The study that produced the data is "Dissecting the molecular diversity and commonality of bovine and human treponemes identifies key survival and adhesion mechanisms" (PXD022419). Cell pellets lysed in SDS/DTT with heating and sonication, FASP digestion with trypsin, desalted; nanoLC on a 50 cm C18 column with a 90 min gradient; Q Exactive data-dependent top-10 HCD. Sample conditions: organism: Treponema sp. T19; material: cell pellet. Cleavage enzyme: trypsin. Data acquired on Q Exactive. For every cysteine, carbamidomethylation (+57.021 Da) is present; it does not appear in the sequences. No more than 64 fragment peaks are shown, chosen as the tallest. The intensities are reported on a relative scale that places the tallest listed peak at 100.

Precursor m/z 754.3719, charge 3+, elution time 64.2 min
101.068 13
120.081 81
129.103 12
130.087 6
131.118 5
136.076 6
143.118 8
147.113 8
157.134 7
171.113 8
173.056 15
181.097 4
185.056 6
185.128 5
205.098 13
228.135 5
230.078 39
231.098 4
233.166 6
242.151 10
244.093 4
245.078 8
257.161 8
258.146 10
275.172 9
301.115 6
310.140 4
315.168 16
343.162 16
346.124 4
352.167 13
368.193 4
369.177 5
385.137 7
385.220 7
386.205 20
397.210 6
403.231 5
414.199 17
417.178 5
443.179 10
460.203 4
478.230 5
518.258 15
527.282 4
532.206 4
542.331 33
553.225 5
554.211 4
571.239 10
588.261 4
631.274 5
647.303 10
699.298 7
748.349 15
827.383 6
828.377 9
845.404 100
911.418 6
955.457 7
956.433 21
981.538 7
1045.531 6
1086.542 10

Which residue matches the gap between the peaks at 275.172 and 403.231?
They sit 128.059 apart, and that matches glutamine (Q) (residue mass 128.059).

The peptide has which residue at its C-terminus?
Lysine, i.e. K.

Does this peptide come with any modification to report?
Nope.

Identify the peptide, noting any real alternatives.
DGGIAIDEGTFVLQPTEDQQK
Estimated confidence: high

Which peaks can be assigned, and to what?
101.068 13 n/a
120.081 81 immonium F
129.103 12 y1-H2O
130.087 6 y1-NH3
131.118 5 n/a
136.076 6 n/a
143.118 8 internal GI-CO
147.113 8 y1
157.134 7 internal IA-CO
171.113 8 internal GI
173.056 15 b2
181.097 4 n/a
185.056 6 n/a
185.128 5 internal IA
205.098 13 n/a
228.135 5 internal GGI
230.078 39 b3
231.098 4 internal TE
233.166 6 n/a
242.151 10 internal LQ
244.093 4 internal DQ
245.078 8 internal DE
257.161 8 y2-H2O
258.146 10 y2-NH3
275.172 9 y2
301.115 6 n/a
310.140 4 n/a
315.168 16 a4
343.162 16 b4
346.124 4 internal TED
352.167 13 n/a
368.193 4 n/a
369.177 5 n/a
385.137 7 n/a
385.220 7 y3-H2O
386.205 20 y3-NH3
397.210 6 n/a
403.231 5 y3
414.199 17 b5
417.178 5 n/a
443.179 10 internal PTED
460.203 4 n/a
478.230 5 y8-H2O++
518.258 15 y4
527.282 4 b6
532.206 4 n/a
542.331 33 n/a
553.225 5 n/a
554.211 4 n/a
571.239 10 internal PTEDQ
588.261 4 n/a
631.274 5 n/a
647.303 10 y5
699.298 7 internal PTEDQQ
748.349 15 y6
827.383 6 n/a
828.377 9 b9
845.404 100 y7
911.418 6 b10-H2O
955.457 7 y8-H2O
956.433 21 y8-NH3
981.538 7 n/a
1045.531 6 n/a
1086.542 10 y9